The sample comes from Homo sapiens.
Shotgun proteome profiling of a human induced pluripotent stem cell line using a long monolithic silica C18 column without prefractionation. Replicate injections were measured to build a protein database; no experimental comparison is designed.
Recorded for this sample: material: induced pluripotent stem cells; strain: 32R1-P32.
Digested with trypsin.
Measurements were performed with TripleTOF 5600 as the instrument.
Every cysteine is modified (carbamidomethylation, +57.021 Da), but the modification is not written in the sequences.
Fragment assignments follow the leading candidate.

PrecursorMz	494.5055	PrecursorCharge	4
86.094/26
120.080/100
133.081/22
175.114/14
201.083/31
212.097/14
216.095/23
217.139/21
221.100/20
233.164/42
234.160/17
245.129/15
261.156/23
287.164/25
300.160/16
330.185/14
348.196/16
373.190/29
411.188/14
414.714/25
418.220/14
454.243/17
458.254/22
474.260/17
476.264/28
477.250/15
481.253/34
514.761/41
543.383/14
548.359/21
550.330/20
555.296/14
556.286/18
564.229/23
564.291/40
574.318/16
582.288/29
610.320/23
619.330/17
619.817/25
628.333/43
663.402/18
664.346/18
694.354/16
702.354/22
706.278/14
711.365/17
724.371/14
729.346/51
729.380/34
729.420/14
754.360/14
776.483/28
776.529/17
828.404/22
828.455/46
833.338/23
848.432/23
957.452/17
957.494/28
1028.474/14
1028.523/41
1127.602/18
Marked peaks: y9 2+ (474.260), y11 2+ (574.318), y14 2+ (729.380), b7 (729.346), b8 (828.404), b10 (1028.523), L/I immonium (86.094)
What it could be:
1. MMAIAPNVTVM(+15.99)VGELVGAR | outside chance, 30%
Measured neutral mass: 1973.993 Da